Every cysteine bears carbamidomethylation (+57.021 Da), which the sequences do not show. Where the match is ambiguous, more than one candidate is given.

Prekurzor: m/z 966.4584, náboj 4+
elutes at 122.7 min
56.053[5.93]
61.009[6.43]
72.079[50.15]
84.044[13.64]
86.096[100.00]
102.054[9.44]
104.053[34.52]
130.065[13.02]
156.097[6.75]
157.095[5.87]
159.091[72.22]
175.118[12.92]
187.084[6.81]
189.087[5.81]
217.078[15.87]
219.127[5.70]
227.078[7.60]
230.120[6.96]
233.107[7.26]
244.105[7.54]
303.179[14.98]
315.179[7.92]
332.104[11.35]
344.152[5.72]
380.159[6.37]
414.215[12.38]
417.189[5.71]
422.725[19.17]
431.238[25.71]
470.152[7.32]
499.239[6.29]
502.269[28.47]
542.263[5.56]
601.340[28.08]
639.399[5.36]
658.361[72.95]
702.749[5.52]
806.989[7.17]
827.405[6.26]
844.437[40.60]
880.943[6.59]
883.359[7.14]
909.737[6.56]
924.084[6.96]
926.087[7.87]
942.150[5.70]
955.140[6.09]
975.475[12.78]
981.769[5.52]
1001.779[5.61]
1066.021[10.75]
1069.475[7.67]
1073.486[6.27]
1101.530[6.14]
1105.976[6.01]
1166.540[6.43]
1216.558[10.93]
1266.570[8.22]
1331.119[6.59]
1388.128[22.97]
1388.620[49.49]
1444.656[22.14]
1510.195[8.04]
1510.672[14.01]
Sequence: SEDLSVALIDHILDEHDVEADDVEDLMWGVAQQR
Estimated confidence: 90%
Elemental formula: C165H256N44O61S | Monoisotopic mass: 3861.8003 Da | Mass error: +1.1 ppm | Share of listed intensity explained: 74% | Protein: acetyl-CoA C-acyltransferase (paaJ, I3R638) | Location: 26-59 | Organism: Haloferax mediterranei | Observed mass: 3861.804 Da | Order not shown by the fragments: S1-E2, L4-E19, V23-D25
What each peak is:
72.079 → V immonium
84.044 → E-H2O immonium
86.096 → L/I immonium
102.054 → E immonium
104.053 → M immonium
157.095 → int GV
159.091 → W immonium
175.118 → y1+
189.087 → a2+
217.078 → b2+
303.179 → y2+
332.104 → b3+
414.215 → y3-NH3+
422.725 → y7++
431.238 → y3+
502.269 → y4+
601.340 → y5+
658.361 → y6+
827.405 → y7-NH3+
844.437 → y7+
975.475 → y8+
1066.021 → b19++
1101.530 → b20++
1216.558 → b22++
1388.128 → b25++
1388.620 → b25++ isotope
1444.656 → b26++
1510.195 → b27++

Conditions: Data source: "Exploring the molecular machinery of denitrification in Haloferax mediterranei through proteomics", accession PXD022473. The sample is from Haloferax mediterranei ATCC 33500. Conditions of this sample: strain: R-4 (ATCC 33500); material: membrane fraction (detergent micelles); genotype: wild type; treatment: anaerobic with 50 mM nitrate (denitrifying); time: 6 days anaerobic incubation; medium: 20% salt water with 0.5% yeast extract; extract: Triton X-100 solubilised membrane proteins; method: reversed-phase peptide LC, positive ESI QTOF, Auto MS/MS. Cleavage enzyme: trypsin. Fragmentation: CID.